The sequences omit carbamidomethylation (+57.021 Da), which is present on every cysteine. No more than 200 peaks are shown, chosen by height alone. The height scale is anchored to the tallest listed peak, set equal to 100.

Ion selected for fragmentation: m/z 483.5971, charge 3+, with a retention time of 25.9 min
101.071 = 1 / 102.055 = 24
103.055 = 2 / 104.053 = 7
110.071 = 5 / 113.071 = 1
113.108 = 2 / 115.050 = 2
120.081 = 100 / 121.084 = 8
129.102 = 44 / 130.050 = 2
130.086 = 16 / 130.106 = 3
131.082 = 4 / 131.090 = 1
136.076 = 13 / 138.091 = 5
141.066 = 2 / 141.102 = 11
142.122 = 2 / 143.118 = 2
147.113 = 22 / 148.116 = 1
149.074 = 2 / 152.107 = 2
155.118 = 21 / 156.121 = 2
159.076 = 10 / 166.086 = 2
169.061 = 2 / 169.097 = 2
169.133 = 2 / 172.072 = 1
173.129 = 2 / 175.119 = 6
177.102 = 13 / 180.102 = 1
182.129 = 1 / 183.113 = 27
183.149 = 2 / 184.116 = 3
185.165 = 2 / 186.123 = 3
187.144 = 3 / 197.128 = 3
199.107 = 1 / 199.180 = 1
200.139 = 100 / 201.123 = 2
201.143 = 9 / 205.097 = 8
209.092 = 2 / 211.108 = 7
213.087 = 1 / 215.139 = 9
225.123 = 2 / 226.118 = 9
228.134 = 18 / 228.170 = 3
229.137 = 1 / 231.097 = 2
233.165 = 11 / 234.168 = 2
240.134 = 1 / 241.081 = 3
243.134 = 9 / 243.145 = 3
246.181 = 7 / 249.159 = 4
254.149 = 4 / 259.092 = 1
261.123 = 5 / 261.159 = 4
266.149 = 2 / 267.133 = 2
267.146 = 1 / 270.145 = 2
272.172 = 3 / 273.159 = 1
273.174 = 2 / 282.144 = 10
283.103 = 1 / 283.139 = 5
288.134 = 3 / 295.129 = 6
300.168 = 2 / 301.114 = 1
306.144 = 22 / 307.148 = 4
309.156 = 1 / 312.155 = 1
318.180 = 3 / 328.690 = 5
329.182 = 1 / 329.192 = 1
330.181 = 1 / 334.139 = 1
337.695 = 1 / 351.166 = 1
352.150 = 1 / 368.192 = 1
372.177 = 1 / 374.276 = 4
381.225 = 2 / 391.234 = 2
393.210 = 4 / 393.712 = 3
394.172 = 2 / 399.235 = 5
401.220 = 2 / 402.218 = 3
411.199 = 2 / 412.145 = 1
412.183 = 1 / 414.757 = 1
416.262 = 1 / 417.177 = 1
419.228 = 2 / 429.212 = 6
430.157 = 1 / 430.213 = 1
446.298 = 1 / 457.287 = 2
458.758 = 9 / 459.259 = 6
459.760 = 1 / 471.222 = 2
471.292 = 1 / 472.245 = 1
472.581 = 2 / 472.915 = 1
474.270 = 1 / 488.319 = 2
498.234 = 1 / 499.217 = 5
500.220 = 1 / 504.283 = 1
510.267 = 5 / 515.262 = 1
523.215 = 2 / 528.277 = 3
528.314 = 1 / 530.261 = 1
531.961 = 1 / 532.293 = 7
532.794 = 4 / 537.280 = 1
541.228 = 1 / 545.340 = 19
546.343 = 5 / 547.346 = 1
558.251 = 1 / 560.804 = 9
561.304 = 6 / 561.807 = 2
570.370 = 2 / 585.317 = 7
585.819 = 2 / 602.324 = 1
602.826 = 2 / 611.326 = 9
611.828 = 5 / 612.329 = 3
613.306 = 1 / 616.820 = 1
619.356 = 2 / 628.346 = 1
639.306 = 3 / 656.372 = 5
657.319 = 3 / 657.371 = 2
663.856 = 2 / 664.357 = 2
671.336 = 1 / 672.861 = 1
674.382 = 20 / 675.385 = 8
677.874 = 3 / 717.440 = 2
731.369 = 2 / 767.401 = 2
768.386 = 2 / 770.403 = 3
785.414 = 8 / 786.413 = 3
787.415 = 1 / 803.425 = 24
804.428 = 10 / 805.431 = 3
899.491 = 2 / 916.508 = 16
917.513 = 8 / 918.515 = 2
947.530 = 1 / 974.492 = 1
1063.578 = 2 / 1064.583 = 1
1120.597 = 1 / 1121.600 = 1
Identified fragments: 147.113 -> y1, 246.181 -> y2, 374.276 -> y3, 488.319 -> y4, 545.340 -> y5, 674.382 -> y6, 337.695 -> y6^2, 803.425 -> y7, 402.218 -> y7^2, 916.508 -> y8, 458.758 -> y8^2, 1063.578 -> y9, 532.293 -> y9^2, 1120.597 -> y10, 560.804 -> y10^2, 611.326 -> y11^2, 228.134 -> b2, 329.182 -> b3, 129.102 -> y1-H2O, 130.086 -> y1-NH3, 228.170 -> y2-H2O, 471.292 -> y4-NH3, 528.314 -> y5-NH3, 656.372 -> y6-H2O, 328.690 -> y6-H2O^2, 785.414 -> y7-H2O, 393.210 -> y7-H2O^2, 899.491 -> y8-NH3, 602.324 -> y11-H2O^2, 211.108 -> b2-NH3, 312.155 -> b3-NH3, 368.192 -> b4-H2O, 515.262 -> b5-H2O, 628.346 -> b6-H2O, 200.139 -> a2, 131.082 -> internal-TG-CO, 141.066 -> internal-TG-H2O, 159.076 -> internal-TG, 172.072 -> internal-GN, 177.102 -> internal-GF-CO, 187.144 -> internal-LT-CO, 197.128 -> internal-LT-H2O, 205.097 -> internal-GF, 215.139 -> internal-LT, 225.123 -> internal-LE-H2O, 231.097 -> internal-EE-CO, 233.165 -> internal-FL-CO, 241.081 -> internal-EE-H2O, 243.134 -> internal-LE, 243.145 -> internal-NK, 259.092 -> internal-EE, 261.159 -> internal-FL, 283.103 -> internal-EGN-H2O, 288.134 -> internal-TGF-H2O, 300.168 -> internal-GNK, 301.114 -> internal-EGN, 306.144 -> internal-TGF, 318.180 -> internal-GFL, 372.177 -> internal-LEE, 399.235 -> internal-GNKV, 419.228 -> internal-LTGF, 429.212 -> internal-EGNK, 430.157 -> internal-EEGN, 102.055 -> imm E, 120.081 -> imm F, 121.084 -> imm F iso1, 130.106 -> y1-H2O iso1, 131.090 -> y1-NH3 iso1, 148.116 -> y1 iso1, 201.143 -> a2 iso1, 229.137 -> b2 iso1, 234.168 -> internal-FL-CO iso1, 307.148 -> internal-TGF iso1, 329.192 -> y6-H2O^2 iso1, 393.712 -> y7-H2O^2 iso1, 430.213 -> internal-EGNK iso1, 459.259 -> y8^2 iso1, 459.760 -> y8^2 iso2, 532.794 -> y9^2 iso1, 546.343 -> y5 iso1, 547.346 -> y5 iso2, 561.304 -> y10^2 iso1, 561.807 -> y10^2 iso2, 602.826 -> y11-H2O^2 iso1, 611.828 -> y11^2 iso1, 612.329 -> y11^2 iso2, 657.371 -> y6-H2O iso1, 675.385 -> y6 iso1, 786.413 -> y7-H2O iso1, 787.415 -> y7-H2O iso2, 804.428 -> y7 iso1, 805.431 -> y7 iso2, 917.513 -> y8 iso1, 918.515 -> y8 iso2, 1064.583 -> y9 iso1, 1121.600 -> y10 iso1
Putative peptide: NLTGFLEEGNKVK - confident
Theoretical neutral mass: 1447.7671 Da
Precursor mass error: +1.6 ppm
Explained intensity: 71%
Cleavages seen: 11 of 12
Protein match: Translation initiation factor IF-3 (infC, B6EN33)
Protein's organism: Aliivibrio salmonicida
Measured neutral mass: 1447.769 Da

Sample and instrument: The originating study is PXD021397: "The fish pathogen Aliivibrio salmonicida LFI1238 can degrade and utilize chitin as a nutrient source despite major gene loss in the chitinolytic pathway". In terms of species, the sample is from Aliivibrio salmonicida LFI1238. Conditions of this sample: strain: LFI1238; medium: minimal medium with 1% beta-chitin as sole carbon source; time: mid-exponential phase. Cleavage enzyme: trypsin. Run on Q Exactive, fragmented with HCD.